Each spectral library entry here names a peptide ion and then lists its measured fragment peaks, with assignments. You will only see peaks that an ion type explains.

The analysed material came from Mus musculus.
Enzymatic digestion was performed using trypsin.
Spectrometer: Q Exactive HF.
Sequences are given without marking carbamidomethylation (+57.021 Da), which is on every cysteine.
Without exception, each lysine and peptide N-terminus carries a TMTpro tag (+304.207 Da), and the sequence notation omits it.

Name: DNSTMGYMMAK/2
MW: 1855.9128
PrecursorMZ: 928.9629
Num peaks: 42
136.076 160 Imm-Y
305.214 458 tag ion
352.132 117 int MGY
420.241 722 b1
451.320 999 y1
506.289 107 a2
522.357 671 y2
534.284 353 b2
593.321 171 a3
603.306 64 b3-18
621.316 340 b3
653.397 463 y3
694.369 199 a4
704.353 230 b4-18
722.364 473 b4
784.438 414 y4
825.409 159 a5
835.394 138 b5-18
853.404 352 b5
892.411 42 b6-18
893.405 43 b6-17
910.426 609 b6
947.502 132 y5
1004.523 348 y6
1045.495 457 a7
1055.474 32 b7-18
1056.467 42 b7-17
1073.489 678 b7
1135.563 144 y7
1176.536 91 a8
1187.510 52 b8-17
1204.529 460 b8
1236.609 45 y8
1237.612 63 y8 iso1
1307.570 36 a9
1323.643 44 y9
1324.650 57 y9 iso1
1335.569 198 b9
1406.609 105 b10
1407.608 108 b10 iso1
1437.689 53 y10
1438.690 61 y10 iso1
Probability: 99%

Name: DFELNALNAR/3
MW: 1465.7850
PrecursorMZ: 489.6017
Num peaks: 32
120.081 277 Imm-F
157.134 39 int AL-28
158.092 248 y1-17
175.119 286 y1
185.128 30 int AL
186.087 130 int NA
200.139 12 int LN-28
228.134 119 int LN
229.129 90 y2-17
246.156 84 y2
277.118 12 int FE
299.171 103 int LNA
305.214 67 tag ion
343.172 149 y3-17
360.199 357 y3
420.241 862 b1
456.257 62 y4-17
473.283 418 y4
527.294 12 y5-17
539.315 200 a2
544.320 399 y5
567.310 667 b2
641.337 201 y6-17
658.363 552 y6
668.358 273 a3
678.343 56 b3-18
696.353 999 b3
754.421 95 y7-17
771.447 92 y7
781.440 35 a4
809.436 133 b4
923.476 26 b5
Probability: 99%

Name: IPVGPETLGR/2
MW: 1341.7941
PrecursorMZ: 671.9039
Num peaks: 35
155.082 38 int GP
158.092 46 y1-17
169.134 39 int PV-28
175.119 120 y1
197.128 18 int PV
215.114 40 y2-17
227.102 41 int PE
232.140 34 y2
254.150 17 int PVG
284.124 61 int GPE
305.214 378 tag ion
310.139 49 int PET-18
328.150 51 int PET
328.197 18 y3-17
345.224 19 y3
383.192 11 int VGPE
385.171 35 int GPET
390.303 444 a1
418.298 568 b1
429.244 15 y4-17
441.234 13 int PETL
446.272 197 y4
480.245 124 int PVGPE
498.255 40 int PETLG
515.352 11 b2
581.294 41 int PVGPET
614.419 89 b3
655.342 15 y6-17
662.901 11 p-18^2
712.363 70 y7-17
729.389 120 y7
828.457 20 y8
907.498 51 y9-18
908.484 125 y9-17
925.510 999 y9
Probability: 99%

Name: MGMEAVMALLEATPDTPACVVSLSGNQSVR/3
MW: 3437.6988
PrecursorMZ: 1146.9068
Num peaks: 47
155.082 71 int AT-18
157.134 100 int AL-28
158.093 67 y1-17
169.097 100 int PA
173.092 78 int AT
175.119 357 y1
185.129 56 int AL
199.108 70 int TP
199.181 71 int LL-28
201.087 62 int EA
201.124 75 int SL
203.085 76 int MA
213.087 144 int PD
215.139 81 int LE-28
217.082 57 int DT
227.175 72 int LL
243.134 126 int LE
305.214 329 tag ion
314.134 202 int TPD
329.127 168 int PAC
428.196 98 int PACV
436.255 118 b1
527.264 63 int PACVV
624.317 106 b3
660.342 173 y6
747.375 338 y7
753.360 316 b4
796.402 62 a5
824.397 961 b5
860.461 101 y8
895.467 56 a6
923.466 999 b6
947.491 477 y9
1046.559 284 y10
1054.506 375 b7
1125.542 624 b8
1238.626 352 b9
1305.657 129 y12
1351.714 104 b10
1376.693 69 y13
1473.747 459 y14
1480.757 116 b11
1574.797 283 y15
1689.816 61 y16
1769.854 85 y17-17
1786.877 753 y17
1887.917 91 y18
Probability: 99%

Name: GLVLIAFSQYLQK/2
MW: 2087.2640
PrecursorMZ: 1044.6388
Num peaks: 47
120.081 100 Imm-F
136.076 61 Imm-Y
199.181 17 int LI-28
213.160 18 int LV
216.098 39 int SQ
219.113 22 int AF
227.175 20 int LI
305.214 237 tag ion
334.241 20 a1
362.235 287 b1
363.166 24 int FSQ
379.161 37 int SQY
405.213 25 int QYL
447.325 189 a2
451.320 541 y1
475.320 655 b2
546.393 134 a3
561.368 49 y2-18
562.352 108 y2-17
574.388 898 b3
579.379 294 y2
659.477 78 a4
687.473 999 b4
692.463 268 y3
772.562 69 a5
800.557 547 b5
838.499 17 y4-17
855.526 175 y4
871.594 469 b6
966.557 38 y5-17
983.585 62 y5
990.665 31 a7
1018.662 162 b7
1070.617 135 y6
1087.684 42 b8-18
1105.694 80 b8
1215.741 56 b9-18
1217.686 124 y7
1233.752 75 b9
1271.697 18 y8-17
1288.723 164 y8
1368.819 27 a10
1396.817 80 b10
1401.806 60 y9
1509.900 45 b11
1514.893 51 y10
1613.955 22 y11
Probability: 99%

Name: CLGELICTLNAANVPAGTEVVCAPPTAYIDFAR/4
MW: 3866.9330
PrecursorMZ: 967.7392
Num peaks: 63
120.081 34 Imm-F
136.076 67 Imm-Y
141.102 47 int PA-28
158.092 25 y1-17
169.097 77 int PA
175.119 87 y1
186.087 67 int NA
187.071 28 int GE
226.118 78 int PAG
231.097 22 int TE
244.075 40 int CT-18
246.156 22 y2
257.124 41 int NAA
260.106 22 int VC
262.085 34 int CT
266.150 25 int APP
270.108 30 int GTE-18
285.155 23 int ANV
288.119 24 int GTE
296.160 26 int PPT
299.171 37 int LNA
305.214 23 tag ion
327.166 66 int PAGT
367.197 34 int APPT
371.167 36 int NAAN
387.187 22 int GTEV
393.224 266 y3
456.208 182 int PAGTE
465.245 91 b1
470.235 45 y8-17^2
489.212 35 int CTLN
508.251 50 y4
530.261 47 int PPTAY
555.277 173 int PAGTEV
575.798 263 y10^2
578.329 94 b2
621.335 45 y5
635.350 74 b3
643.345 27 int PPTAYI
736.399 36 a4
764.393 569 b4
784.398 68 y6
849.482 45 a5
855.436 78 y7
877.478 646 b5
956.483 84 y8
962.567 29 a6
990.561 457 b6
1053.536 205 y9
1132.578 32 b7-18
1133.567 48 y10-17
1150.590 999 b7
1221.626 174 y11
1233.627 68 b8-18
1251.640 59 b8
1364.724 34 b9
1381.657 224 y12
1478.767 30 b10
1480.724 112 y13
1549.802 26 b11
1579.794 31 y14
1833.954 28 b14
2034.994 27 y19
Probability: 99%